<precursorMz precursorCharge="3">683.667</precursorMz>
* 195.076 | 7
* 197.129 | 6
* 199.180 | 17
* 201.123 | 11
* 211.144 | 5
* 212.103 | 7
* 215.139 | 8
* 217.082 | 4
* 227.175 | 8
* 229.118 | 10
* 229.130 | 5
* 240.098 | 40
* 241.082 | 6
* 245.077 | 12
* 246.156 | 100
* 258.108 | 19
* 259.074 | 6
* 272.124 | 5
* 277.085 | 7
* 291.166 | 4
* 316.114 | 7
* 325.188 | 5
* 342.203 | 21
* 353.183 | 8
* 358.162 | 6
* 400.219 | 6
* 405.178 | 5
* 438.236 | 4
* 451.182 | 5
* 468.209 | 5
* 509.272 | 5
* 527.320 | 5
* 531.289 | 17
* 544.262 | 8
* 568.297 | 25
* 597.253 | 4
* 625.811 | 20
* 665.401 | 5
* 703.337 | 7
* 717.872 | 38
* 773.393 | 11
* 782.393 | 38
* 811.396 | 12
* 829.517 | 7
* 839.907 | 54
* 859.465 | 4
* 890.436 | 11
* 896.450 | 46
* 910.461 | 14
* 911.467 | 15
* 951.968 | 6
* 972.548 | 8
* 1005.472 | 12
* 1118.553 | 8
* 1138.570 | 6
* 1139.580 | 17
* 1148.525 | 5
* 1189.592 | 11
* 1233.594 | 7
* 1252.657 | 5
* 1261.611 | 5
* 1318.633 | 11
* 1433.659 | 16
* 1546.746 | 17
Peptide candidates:
#1 EQLDEALDLYRGDGIDAR	high
Mods: none; Monoisotopic mass: 2047.9811 Da; Backbone bonds with an ion: 9 of 17; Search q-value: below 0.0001; Species: Chlorobaculum tepidum; Measured neutral mass: 2047.979 Da
Peak assignments: 201.123: int(LD-CO) | 217.082: int(DE-CO) | 229.118: int(LD) | 229.130: y2-NH3+ | 240.098: b2-H2O+ | 241.082: b2-NH3+ | 245.077: int(DE) | 246.156: y2+ | 258.108: b2+ | 316.114: int(DEA) | 342.203: int(LDL) | 353.183: b3-H2O+ | 358.162: int(LDE) | 468.209: b4-H2O+ | 531.289: y5+ | 568.297: y10++ | 597.253: b5-H2O+ | 625.811: y11++ | 703.337: y7+ | 717.872: y13++ | 773.393: y14-H2O++ | 782.393: y14++ | 839.907: y15++ | 896.450: y16++ | 951.968: y17-NH3++ | 1005.472: y9-NH3+ | 1118.553: y10-NH3+ | 1233.594: y11-NH3+ | 1546.746: y14-NH3+

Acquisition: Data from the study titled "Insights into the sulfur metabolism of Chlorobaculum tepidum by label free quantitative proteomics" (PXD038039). The sample was sourced from Chlorobaculum tepidum TLS. Proteolytic enzyme: trypsin. Dissociation method: HCD.